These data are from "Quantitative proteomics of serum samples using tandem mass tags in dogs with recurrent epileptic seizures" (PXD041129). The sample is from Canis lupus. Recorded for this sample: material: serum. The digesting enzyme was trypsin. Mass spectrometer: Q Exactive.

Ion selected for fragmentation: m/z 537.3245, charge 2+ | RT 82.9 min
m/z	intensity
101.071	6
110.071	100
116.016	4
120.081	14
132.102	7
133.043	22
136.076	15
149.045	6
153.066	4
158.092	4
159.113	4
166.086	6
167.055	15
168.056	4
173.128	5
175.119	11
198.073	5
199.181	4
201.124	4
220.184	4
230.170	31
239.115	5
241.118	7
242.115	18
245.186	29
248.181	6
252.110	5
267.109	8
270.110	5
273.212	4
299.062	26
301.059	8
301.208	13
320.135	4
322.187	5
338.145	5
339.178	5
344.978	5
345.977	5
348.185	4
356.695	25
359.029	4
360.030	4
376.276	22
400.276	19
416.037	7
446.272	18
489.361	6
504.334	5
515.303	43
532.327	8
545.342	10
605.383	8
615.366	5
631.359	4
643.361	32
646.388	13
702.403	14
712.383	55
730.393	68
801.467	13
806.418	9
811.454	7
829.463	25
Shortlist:
* (tmt)-AVDQSVLL	99%
Mass error: +1.2 ppm
Explained intensity: 43%
Backbone bonds with an ion: 7 of 7
Precursor neutral mass: 1072.634 Da
Termini: one end was not made by the enzyme
Order not fixed by the main ion series: none
Peak assignments: Q immonium (101.071), y1 (132.102), tag ion (230.170), y2 (245.186), a1 (273.212), b1 (301.208), b2 (400.276), b3 (515.303), a4 (615.366), b4 (643.361), a5 (702.403), b5-H2O (712.383), b5 (730.393), a6 (801.467), b6-H2O (811.454), b6 (829.463)